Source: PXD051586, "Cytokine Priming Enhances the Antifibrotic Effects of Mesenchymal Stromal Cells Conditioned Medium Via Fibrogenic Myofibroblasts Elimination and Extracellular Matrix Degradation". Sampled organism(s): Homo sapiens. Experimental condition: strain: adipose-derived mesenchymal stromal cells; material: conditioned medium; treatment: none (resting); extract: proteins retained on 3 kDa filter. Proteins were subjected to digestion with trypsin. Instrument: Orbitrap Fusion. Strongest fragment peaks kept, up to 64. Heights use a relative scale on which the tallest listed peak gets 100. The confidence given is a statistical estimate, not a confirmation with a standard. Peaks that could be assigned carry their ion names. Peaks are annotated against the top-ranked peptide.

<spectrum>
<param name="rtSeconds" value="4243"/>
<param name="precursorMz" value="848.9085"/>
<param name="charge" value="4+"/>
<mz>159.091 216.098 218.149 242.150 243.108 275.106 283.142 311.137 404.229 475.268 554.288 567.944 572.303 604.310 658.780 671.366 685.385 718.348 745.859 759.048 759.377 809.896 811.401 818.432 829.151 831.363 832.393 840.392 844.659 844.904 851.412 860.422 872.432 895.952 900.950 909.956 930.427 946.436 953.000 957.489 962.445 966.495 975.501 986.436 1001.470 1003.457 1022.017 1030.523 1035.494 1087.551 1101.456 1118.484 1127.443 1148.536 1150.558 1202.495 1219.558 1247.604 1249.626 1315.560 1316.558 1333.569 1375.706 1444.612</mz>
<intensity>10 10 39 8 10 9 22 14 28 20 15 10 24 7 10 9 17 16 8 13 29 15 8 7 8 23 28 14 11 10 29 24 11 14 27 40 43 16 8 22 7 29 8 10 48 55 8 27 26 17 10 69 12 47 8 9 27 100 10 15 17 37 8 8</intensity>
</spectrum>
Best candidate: no confident match
Observed mass: 3391.605 Da